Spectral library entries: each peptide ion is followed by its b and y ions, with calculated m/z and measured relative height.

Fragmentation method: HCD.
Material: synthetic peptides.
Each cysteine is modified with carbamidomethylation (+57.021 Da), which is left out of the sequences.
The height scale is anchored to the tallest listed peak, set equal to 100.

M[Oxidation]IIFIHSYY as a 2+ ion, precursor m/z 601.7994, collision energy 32
182.081=100.0 [y1+] 261.127=59.6 [b2+] 345.145=29.5 [y2+] 374.211=61.3 [b3+] 569.235=69.9 [y4+] 829.388=44.2 [y6+] 942.472=42.5 [y7+] 1021.518=19.6 [b8+]

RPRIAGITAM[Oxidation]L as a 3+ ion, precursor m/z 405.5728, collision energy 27
132.102=13.0 [y1+] 205.635=0.6 [b3++] 279.137=3.8 [y2+] 326.206=1.5 [b6++] 382.748=3.9 [b7++] 433.272=20.7 [b8++] 468.791=100.0 [b9++] 542.308=41.3 [b10++]
936.574=1.0 [b9+]

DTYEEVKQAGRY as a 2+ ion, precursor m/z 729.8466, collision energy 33
217.082=17.2 [b2+] 338.182=3.0 [y2+] 361.701=4.6 [y6++] 380.145=14.9 [b3+] 395.204=16.3 [y3+] 411.235=3.0 [y7++] 466.241=31.1 [y4+] 475.756=6.9 [y8++]
509.188=19.9 [b4+] 540.278=21.8 [y9++] 594.299=66.2 [y5+] 621.809=40.5 [y10++] 638.230=24.5 [b5+] 639.310=11.4 [b11++] 672.333=18.0 [y11++] 722.394=100.0 [y6+]
737.299=4.2 [b6+] 821.463=71.2 [y7+] 950.505=66.7 [y8+] 993.452=6.3 [b8+] 1079.548=49.0 [y9+] 1242.611=16.7 [y10+]

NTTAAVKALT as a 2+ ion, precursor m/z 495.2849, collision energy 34
120.066=48.2 [y1+] 216.098=100.0 [b2+] 233.150=14.9 [y2+] 304.187=2.1 [y3+] 317.146=7.6 [b3+] 388.183=2.8 [b4+] 432.282=63.8 [y4+] 459.220=10.5 [b5+]
531.350=32.3 [y5+] 558.288=4.5 [b6+] 602.387=37.2 [y6+] 673.424=38.3 [y7+] 686.383=3.0 [b7+] 757.420=20.2 [b8+] 774.472=23.1 [y8+] 870.504=4.4 [b9+]

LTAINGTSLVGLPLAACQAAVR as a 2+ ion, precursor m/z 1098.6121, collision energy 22
175.119=7.0 [y1+] 274.187=2.7 [y2+] 345.224=4.1 [y3+] 416.262=3.4 [y4+] 513.303=3.8 [b5+] 671.372=5.5 [b7+] 704.351=4.8 [y6+] 758.404=3.5 [b8+]
775.388=6.5 [y7+] 846.425=7.7 [y8+] 871.488=7.7 [b9+] 899.486=5.7 [y18++] 956.028=5.5 [y19++] 970.557=20.8 [b10+] 991.546=5.0 [y20++] 1027.578=9.8 [b11+]
1056.562=100.0 [y10+] 1140.662=28.5 [b12+] 1169.646=12.3 [y11+] 1226.667=62.7 [y12+] 1325.736=22.5 [y13+] 1438.820=4.3 [y14+] 1525.852=7.2 [y15+] 1683.921=3.6 [y17+]
1797.964=4.0 [y18+]

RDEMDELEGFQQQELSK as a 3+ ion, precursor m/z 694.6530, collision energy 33
147.113=14.7 [y1+] 234.145=41.4 [y2+] 272.135=3.7 [b2+] 302.669=0.3 [y5++] 324.126=1.4 [b5++] 347.229=18.1 [y3+] 366.698=1.2 [y6++] 388.648=3.1 [b6++]
401.178=7.3 [b3+] 430.727=3.8 [y7++] 445.190=3.7 [b7++] 476.271=17.2 [y4+] 504.261=2.6 [y8++] 509.711=2.8 [b8++] 532.218=10.0 [b4+] 532.772=0.7 [y9++]
538.222=2.4 [b9++] 597.293=0.4 [y10++] 604.330=17.9 [y5+] 611.756=0.7 [b10++] 647.245=41.6 [b5+] 653.836=0.4 [y11++] 675.785=0.4 [b11++] 732.389=25.5 [y6+]
739.814=1.6 [b12++] 776.288=100.0 [b6+] 803.844=0.9 [b13++] 860.447=22.3 [y7+] 868.365=1.0 [b14++] 889.372=41.3 [b7+] 1007.516=7.6 [y8+] 1018.415=27.8 [b8+]
1064.537=23.4 [y9+] 1075.436=35.4 [b9+] 1193.580=9.0 [y10+] 1222.505=8.6 [b10+] 1306.664=0.7 [y11+] 1350.563=4.2 [b11+] 1478.622=1.3 [b12+]

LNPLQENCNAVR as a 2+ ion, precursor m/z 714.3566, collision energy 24
175.119=1.4 [y1+] 228.134=6.2 [b2+] 274.187=0.8 [y2+] 325.187=2.0 [b3+] 345.224=0.5 [y3+] 438.271=2.1 [b4+] 459.267=0.7 [y4+] 495.725=1.5 [y8++]
552.267=1.0 [y9++] 566.330=1.2 [b5+] 600.793=100.0 [y10++] 619.298=1.5 [y5+] 657.815=3.9 [y11++] 695.372=0.9 [b6+] 733.341=3.4 [y6+] 809.415=0.3 [b7+]
862.384=7.2 [y7+] 990.442=9.5 [y8+] 1103.526=1.9 [y9+] 1154.526=0.2 [b10+] 1200.579=9.2 [y10+] 1253.594=0.4 [b11+]

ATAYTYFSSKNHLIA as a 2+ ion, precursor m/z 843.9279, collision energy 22
244.129=4.1 [b3+] 407.193=4.1 [b4+] 508.240=8.1 [b5+] 640.835=4.3 [y11++] 671.304=5.1 [b6+] 686.320=28.3 [b12++] 722.367=13.1 [y12++] 742.862=98.1 [b13++]
757.886=7.0 [y13++] 782.452=6.5 [y7+] 799.404=100.0 [b14++] 808.409=7.7 [y14++] 818.372=6.1 [b7+] 869.484=11.0 [y8+] 1016.552=13.4 [y9+] 1179.616=11.9 [y10+]
1280.663=6.0 [y11+] 1371.633=4.7 [b12+]

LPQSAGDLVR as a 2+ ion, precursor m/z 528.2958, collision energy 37
175.119=18.3 [y1+] 211.144=11.0 [b2+] 274.187=4.1 [y2+] 315.682=1.0 [y6++] 339.203=2.4 [b3+] 359.198=0.2 [y7++] 387.271=29.4 [y3+] 423.227=1.7 [y8++]
426.235=0.7 [b4+] 471.754=34.1 [y9++] 497.272=0.6 [b5+] 502.298=4.6 [y4+] 559.320=21.0 [y5+] 630.357=23.5 [y6+] 669.320=1.2 [b7+] 717.389=100.0 [y7+]
782.404=0.3 [b8+] 845.448=47.6 [y8+] 942.500=10.4 [y9+]

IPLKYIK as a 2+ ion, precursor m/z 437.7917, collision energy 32
147.113=40.3 [y1+] 211.144=17.4 [b2+] 381.250=100.0 [y6++] 423.260=8.8 [y3+] 551.355=9.4 [y4+] 615.386=9.6 [b5+] 664.439=21.9 [y5+] 761.492=41.5 [y6+]

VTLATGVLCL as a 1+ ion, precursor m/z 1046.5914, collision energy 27
201.123=1.5 [b2+] 292.133=31.0 [y2+] 314.207=4.3 [b3+] 385.245=11.8 [b4+] 405.217=26.0 [y3+] 486.292=9.1 [b5+] 504.285=5.1 [y4+] 543.314=58.5 [b6+]
561.307=15.8 [y5+] 642.382=100.0 [b7+] 662.354=40.6 [y6+] 733.391=17.0 [y7+] 755.466=50.1 [b8+] 846.475=8.8 [y8+] 915.497=18.6 [b9+] 947.523=0.8 [y9+]

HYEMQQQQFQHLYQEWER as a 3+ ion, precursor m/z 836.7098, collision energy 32
175.119=38.4 [y1+] 301.130=100.0 [b2+] 304.162=8.6 [y2+] 409.169=7.0 [b6++] 430.172=21.9 [b3+] 473.198=6.3 [b7++] 490.241=30.4 [y3+] 561.213=22.4 [b4+]
580.778=21.0 [y8++] 619.283=19.8 [y4+] 689.271=24.4 [b5+] 743.320=21.4 [b11++] 747.342=28.1 [y5+] 799.862=8.6 [b12++] 817.330=22.2 [b6+] 910.405=94.1 [y6+]
945.388=14.9 [b7+] 974.458=7.5 [y14++] 1023.489=58.7 [y7+] 1039.979=26.1 [y15++] 1073.447=8.7 [b8+] 1104.500=43.8 [y16++] 1160.548=41.6 [y8+] 1186.032=31.5 [y17++]
1220.515=6.1 [b9+] 1288.607=14.4 [y9+] 1348.574=14.3 [b10+] 1435.675=17.1 [y10+]

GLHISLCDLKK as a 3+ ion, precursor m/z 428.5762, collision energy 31
147.113=57.2 [y1+] 171.113=16.1 [b2+] 194.650=36.2 [y3++] 252.163=8.1 [y4++] 275.208=48.5 [y2+] 308.172=98.7 [b3+] 332.178=31.2 [y5++] 388.292=44.8 [y3+]
388.720=8.1 [y6++] 421.256=37.3 [b4+] 432.236=25.3 [y7++] 488.778=31.8 [y8++] 503.319=90.3 [y4+] 508.288=83.8 [b5+] 557.308=56.7 [y9++] 621.372=24.2 [b6+]
663.349=100.0 [y5+] 776.433=20.4 [y6+] 863.466=58.8 [y7+] 896.429=15.8 [b8+] 976.550=11.3 [y8+]